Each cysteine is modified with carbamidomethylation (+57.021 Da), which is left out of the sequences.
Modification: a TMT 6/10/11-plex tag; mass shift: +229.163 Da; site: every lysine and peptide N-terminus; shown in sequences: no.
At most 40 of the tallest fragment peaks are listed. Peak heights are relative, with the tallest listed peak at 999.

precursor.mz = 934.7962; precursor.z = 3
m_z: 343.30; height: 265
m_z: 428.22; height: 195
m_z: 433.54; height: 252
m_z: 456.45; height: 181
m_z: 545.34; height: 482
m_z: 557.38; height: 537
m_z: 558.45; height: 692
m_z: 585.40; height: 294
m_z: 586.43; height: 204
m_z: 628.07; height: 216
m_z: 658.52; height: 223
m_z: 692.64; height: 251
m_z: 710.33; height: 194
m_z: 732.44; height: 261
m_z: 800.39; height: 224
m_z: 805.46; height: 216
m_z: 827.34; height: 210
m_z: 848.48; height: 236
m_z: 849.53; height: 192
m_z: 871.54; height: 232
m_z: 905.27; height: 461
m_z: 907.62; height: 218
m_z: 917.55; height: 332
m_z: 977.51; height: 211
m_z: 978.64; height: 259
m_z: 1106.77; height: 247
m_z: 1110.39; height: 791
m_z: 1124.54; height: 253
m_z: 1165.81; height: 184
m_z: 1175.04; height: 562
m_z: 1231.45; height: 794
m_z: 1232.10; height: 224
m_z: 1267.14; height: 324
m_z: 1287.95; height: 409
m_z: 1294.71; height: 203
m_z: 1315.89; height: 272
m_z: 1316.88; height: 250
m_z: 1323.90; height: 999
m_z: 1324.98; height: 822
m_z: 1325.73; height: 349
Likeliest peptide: LLEFSSAQGQEELFEYCNRPR
Reliability: 0.99
Matched intensity: 28%
Protein: NADPH-dependent diflavin oxidoreductase 1 (NDOR1, Q9UHB4)
Protein positions: 330-350
Organism: Homo sapiens
Order not shown by the fragments: S5-A7, Q8-E11, L13-F14, Y16-N18, R19-R21
Identified fragments: 428.22 = y(3), 433.54 = y(6)^2+, 628.07 = y(9)^2+, 692.64 = y(10)^2+, 343.30 = b(1), 456.45 = b(2), 585.40 = b(3), 732.44 = b(4), 977.51 = b(7), 710.33 = b(11)^2+, 905.27 = b(14)^2+, 848.48 = y(6)-NH3, 1124.54 = y(8)-NH3, 557.38 = a(3)

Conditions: Species: Homo sapiens. Experimental condition: run type: fraction series; strain: Jurkat; material: cells; health: T-cell acute lymphoblastic leukemia cell line; time: 4 hours; tmt channels: vehicle (DMSO) x3, ALV1 1 µM, ALV2 1 µM; fraction: 22. Enzyme: trypsin. Acquired on Orbitrap Fusion Lumos with CID. Fragment m/z values are accurate only to about 0.5.